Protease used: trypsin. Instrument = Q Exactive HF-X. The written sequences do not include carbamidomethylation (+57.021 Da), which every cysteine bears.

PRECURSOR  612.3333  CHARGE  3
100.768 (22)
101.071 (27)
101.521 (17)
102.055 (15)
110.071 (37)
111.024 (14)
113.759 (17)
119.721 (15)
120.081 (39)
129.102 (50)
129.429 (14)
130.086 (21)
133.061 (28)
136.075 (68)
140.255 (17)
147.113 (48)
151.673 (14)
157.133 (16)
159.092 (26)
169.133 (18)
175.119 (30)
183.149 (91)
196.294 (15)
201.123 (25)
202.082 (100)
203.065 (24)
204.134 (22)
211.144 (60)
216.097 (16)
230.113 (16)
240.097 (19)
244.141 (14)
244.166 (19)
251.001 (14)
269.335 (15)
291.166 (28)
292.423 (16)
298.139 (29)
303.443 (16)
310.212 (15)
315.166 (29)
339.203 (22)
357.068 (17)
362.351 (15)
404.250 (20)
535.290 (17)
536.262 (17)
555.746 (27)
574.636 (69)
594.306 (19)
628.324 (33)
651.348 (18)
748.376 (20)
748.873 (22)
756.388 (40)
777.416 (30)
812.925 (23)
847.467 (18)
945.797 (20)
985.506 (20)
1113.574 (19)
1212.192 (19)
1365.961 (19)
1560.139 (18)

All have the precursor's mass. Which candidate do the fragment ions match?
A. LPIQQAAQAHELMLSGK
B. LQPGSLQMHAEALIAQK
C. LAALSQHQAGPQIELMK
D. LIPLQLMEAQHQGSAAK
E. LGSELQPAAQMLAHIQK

Option A. The number of matched b and y ions is 13 for A, 2 for B, 1 for C, 2 for D and 2 for E.

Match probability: 99%
Peak assignments: 101.071 -> imm(Q) | 102.055 -> imm(E) | 110.071 -> imm(H) | 129.102 -> y1-H2O | 130.086 -> y1-NH3 | 147.113 -> y1 | 183.149 -> a2 | 204.134 -> y2 | 211.144 -> b2 | 291.166 -> y3 | 339.203 -> internal-PIQ | 404.250 -> y4 | 535.290 -> y5 | 574.636 -> y16³⁺ | 594.306 -> b11²⁺ | 628.324 -> y12²⁺ | 756.388 -> y14²⁺ | 777.416 -> y7 | 812.925 -> y15²⁺ | 985.506 -> y9 | 1113.574 -> y10